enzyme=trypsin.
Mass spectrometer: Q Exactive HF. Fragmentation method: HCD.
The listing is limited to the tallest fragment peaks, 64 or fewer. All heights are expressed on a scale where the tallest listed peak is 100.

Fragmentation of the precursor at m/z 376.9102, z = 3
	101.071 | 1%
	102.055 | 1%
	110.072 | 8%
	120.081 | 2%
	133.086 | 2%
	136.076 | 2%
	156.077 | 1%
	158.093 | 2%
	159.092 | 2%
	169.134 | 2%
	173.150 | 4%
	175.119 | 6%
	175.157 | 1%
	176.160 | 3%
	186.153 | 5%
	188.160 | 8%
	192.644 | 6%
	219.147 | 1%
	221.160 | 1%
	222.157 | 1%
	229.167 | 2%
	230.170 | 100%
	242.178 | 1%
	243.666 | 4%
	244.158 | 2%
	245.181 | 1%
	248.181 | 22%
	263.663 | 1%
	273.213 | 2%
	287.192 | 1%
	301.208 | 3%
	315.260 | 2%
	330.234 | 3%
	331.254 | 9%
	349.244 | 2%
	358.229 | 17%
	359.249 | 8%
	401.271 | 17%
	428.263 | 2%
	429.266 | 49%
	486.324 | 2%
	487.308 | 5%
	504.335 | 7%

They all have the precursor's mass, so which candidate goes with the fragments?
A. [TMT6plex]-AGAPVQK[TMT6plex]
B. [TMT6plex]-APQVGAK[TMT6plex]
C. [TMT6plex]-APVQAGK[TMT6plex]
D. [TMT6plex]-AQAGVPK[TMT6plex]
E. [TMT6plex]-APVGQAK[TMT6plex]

Candidate A.

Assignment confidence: good, 85%
Fragment matches: 504.335 -> y2, 301.208 -> b1, 358.229 -> b2, 429.266 -> b3, 359.249 -> y1-NH3, 486.324 -> y2-H2O, 487.308 -> y2-NH3, 244.158 -> y2-NH3++, 273.213 -> a1, 330.234 -> a2, 401.271 -> a3, 101.071 -> immonium Q, 230.170 -> tag ion